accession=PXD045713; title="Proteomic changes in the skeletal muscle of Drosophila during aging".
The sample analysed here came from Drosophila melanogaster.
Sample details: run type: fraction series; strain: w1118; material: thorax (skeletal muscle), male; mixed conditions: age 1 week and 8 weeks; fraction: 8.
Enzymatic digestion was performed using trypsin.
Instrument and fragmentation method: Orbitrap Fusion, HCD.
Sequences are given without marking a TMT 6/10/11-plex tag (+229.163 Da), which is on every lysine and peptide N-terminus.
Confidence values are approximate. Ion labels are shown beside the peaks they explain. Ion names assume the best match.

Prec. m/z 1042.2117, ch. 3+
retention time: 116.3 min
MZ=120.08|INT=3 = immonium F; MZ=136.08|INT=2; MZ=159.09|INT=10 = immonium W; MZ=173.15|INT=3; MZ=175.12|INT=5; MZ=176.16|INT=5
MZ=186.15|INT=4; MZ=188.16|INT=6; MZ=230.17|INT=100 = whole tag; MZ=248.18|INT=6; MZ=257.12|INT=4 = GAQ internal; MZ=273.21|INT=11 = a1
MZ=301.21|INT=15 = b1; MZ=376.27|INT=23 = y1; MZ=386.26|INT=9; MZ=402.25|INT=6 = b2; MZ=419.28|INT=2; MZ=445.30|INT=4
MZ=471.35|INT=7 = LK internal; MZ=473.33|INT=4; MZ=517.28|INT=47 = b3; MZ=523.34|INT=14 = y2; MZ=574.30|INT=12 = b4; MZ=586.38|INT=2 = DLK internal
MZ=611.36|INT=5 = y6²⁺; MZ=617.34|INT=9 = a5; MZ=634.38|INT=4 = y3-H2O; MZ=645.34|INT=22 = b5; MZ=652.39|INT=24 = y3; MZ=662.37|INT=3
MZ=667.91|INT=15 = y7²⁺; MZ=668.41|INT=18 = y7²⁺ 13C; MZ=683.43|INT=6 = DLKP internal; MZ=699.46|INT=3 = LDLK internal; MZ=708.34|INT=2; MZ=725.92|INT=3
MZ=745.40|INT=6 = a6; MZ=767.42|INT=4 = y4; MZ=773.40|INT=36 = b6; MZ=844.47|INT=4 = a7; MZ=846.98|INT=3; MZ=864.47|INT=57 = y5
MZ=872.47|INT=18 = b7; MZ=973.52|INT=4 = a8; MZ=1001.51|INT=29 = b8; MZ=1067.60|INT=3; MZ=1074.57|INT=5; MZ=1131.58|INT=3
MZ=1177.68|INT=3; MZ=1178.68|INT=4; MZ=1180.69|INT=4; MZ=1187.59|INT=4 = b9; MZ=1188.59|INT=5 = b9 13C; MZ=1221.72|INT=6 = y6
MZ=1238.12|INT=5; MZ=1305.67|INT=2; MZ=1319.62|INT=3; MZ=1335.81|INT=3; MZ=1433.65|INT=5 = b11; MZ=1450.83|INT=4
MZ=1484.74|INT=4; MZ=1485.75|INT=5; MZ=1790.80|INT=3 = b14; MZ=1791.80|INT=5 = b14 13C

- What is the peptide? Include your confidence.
  ATDGAQVEWMDELDLKPDEFK (99%)

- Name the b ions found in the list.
  b1, b2, b3, b4, b5, b6, b7, b8, b9, b11 and b14.

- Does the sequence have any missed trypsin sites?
  None.

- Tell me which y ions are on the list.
  y1, y2, y3, y4, y5, y6 and y7.